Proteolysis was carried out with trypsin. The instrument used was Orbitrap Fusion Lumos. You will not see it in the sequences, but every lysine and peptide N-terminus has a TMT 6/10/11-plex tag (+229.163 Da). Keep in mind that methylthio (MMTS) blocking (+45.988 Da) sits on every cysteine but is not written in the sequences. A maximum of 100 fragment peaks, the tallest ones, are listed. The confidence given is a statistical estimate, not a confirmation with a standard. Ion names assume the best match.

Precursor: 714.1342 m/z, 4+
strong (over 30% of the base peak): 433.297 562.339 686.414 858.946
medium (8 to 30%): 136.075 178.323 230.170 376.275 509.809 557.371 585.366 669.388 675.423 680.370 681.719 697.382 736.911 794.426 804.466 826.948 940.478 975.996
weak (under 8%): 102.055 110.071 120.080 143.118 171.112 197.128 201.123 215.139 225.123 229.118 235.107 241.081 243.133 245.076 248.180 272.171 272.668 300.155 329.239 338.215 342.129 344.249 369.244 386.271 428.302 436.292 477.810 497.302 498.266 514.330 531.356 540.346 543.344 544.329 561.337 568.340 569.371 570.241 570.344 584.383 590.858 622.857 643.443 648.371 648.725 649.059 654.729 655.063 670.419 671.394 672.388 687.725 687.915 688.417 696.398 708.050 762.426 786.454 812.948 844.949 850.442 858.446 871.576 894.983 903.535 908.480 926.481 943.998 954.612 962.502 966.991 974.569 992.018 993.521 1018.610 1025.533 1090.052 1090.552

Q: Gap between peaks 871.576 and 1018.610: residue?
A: For a gap of 147.034, the match is methionine (M) with oxidation, with residue mass 147.035.

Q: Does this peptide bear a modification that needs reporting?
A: Yep: oxidation on M5.

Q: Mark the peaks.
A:
376.275,y1
433.297,y2
562.339,y3
675.423,y4
338.215,y4²⁺
804.466,y5
903.535,y6
974.569,y7
329.239,b1
871.576,b4
436.292,b4²⁺
1018.610,b5
509.809,b5²⁺
622.857,b7²⁺
680.370,b8²⁺
736.911,b9²⁺
794.426,b10²⁺
858.946,b11²⁺
940.478,b12²⁺
975.996,b13²⁺
1025.533,b14²⁺
1090.052,b15²⁺
544.329,y3-H2O
272.668,y3-H2O²⁺
786.454,y5-H2O
954.612,b5-CH4SO
966.991,b13-H2O²⁺
143.118,int. AV-CO
171.112,int. AV
201.123,int. DI-CO
215.139,int. EI-CO
225.123,int. EI-H2O
229.118,int. DI
235.107,int. YA
243.133,int. EI
245.076,int. ED
300.155,int. AVE
342.129,int. PED
543.344,int. KNA
570.241,int. PEDID
102.055,E immonium
136.075,Y immonium
230.170,whole tag
1090.552,b15²⁺ isotope

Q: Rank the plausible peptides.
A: VKNAM(+15.99)PEDIDEYAVEIEGK (99%)

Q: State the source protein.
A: Titin (Ttn, A2ASS6), residues 13155 to 13173.

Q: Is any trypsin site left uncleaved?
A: 1 (after K2).

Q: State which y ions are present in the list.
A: y1, y2, y3, y4, y5, y6 and y7.